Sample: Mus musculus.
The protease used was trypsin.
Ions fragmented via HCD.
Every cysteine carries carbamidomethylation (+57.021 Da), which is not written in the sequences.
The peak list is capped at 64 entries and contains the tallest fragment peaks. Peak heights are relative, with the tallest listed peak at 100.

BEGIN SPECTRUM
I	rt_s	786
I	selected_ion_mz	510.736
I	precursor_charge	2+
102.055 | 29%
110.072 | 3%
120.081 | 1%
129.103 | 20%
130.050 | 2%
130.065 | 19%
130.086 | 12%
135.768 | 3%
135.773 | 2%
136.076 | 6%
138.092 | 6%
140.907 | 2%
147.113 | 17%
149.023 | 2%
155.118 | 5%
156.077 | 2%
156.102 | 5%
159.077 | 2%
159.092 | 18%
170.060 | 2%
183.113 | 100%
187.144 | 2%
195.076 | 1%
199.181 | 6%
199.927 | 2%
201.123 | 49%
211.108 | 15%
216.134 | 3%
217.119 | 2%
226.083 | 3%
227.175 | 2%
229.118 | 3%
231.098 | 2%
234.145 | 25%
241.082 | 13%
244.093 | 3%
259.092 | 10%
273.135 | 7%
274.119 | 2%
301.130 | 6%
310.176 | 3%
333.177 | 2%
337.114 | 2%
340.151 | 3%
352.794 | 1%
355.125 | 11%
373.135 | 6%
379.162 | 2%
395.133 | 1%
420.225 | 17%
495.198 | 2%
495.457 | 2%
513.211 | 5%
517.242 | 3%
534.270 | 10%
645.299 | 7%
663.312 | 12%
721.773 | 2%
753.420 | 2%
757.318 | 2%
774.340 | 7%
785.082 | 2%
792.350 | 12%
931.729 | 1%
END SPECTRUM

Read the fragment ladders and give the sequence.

For the precursor at m/z 510.736 in charge state 2+, the neutral mass is 1019.457 Da.

y ladder (C-terminus first), start = water + proton (19.018):
y1 147.113: +128.095 = K
y2 234.145: +87.032 = S
y3 420.225: +186.080 = W
y4 534.270: +114.045 = N
y5 663.312: +129.042 = E
y6 792.350: +129.038 = E
Last y ion to MH+: 228.11 = possibly D + L/I, or E + V (order not shown)

Combined: <228.11>EENWSK. These steps give only the mass of each gap.

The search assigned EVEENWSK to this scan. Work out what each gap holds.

EV weighs 228.111, for the gap of 228.11.
Peptide mass: 1019.456 Da (calculated).

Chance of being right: 99%
What each peak is: 147.113: y1, 234.145: y2, 420.225: y3, 534.270: y4, 663.312: y5, 792.350: y6, 229.118: b2, 129.103: y1-H2O, 130.086: y1-NH3, 216.134: y2-H2O, 217.119: y2-NH3, 517.242: y4-NH3, 645.299: y5-H2O, 774.340: y6-H2O, 211.108: b2-H2O, 340.151: b3-H2O, 102.055: a1, 201.123: a2, 226.083: internal EN-H2O, 231.098: internal EE-CO, 241.082: internal EE-H2O, 244.093: internal EN, 259.092: internal EE, 273.135: internal NW-CO, 274.119: internal WS, 301.130: internal NW, 355.125: internal EEN-H2O, 373.135: internal EEN, 159.092: immonium W